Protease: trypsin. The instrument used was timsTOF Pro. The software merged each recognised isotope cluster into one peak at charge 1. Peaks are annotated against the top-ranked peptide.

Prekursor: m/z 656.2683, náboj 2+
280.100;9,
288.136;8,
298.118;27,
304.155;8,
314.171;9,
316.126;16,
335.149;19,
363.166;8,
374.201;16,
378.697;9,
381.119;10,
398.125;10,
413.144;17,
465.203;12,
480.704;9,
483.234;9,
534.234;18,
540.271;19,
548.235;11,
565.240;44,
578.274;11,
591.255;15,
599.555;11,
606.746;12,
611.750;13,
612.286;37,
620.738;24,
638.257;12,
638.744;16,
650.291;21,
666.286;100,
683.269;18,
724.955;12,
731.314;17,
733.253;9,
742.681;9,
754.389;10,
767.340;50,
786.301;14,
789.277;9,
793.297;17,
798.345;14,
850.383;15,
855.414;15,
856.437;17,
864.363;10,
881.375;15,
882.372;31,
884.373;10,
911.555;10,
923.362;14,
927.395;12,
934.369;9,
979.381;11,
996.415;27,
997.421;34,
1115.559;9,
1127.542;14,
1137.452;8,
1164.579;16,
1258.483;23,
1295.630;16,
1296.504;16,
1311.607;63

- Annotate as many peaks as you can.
  a2 at 288.136; b2-H2O at 298.118; b2 at 316.126; y2 at 335.149; b3-H2O at 413.144; y4 at 565.240; y5 at 666.286; y6 at 767.340; y7 at 881.375; y8-NH3 at 979.381; y8 at 996.415; y8 M+1 at 997.421

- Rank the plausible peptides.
  EWDNTTTEC(cam)R, very strong, 99%